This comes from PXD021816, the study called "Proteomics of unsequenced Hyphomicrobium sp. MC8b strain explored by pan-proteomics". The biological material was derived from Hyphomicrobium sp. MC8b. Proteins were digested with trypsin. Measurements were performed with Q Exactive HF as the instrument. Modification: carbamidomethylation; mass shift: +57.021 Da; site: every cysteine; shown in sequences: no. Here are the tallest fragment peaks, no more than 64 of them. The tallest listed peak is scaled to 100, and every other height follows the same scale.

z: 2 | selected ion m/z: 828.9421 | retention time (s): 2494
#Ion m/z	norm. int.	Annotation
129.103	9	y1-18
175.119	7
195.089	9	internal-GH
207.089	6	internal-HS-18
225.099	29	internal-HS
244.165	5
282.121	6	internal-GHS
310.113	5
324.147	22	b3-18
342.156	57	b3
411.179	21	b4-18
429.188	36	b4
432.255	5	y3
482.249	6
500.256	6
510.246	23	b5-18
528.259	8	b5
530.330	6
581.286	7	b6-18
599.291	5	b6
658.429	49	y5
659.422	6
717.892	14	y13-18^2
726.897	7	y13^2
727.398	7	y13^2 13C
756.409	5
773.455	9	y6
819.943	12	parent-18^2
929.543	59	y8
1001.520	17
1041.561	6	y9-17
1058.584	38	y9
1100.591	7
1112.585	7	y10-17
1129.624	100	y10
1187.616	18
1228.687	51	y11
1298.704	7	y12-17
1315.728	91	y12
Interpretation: FGHSVAEGVDLIREK, probability 0.99
Chemical formula: C73H117N21O23
Share of listed intensity explained: 89%
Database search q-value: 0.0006
Order not shown by the fragments: F1-G2, G8-V9, R13-K15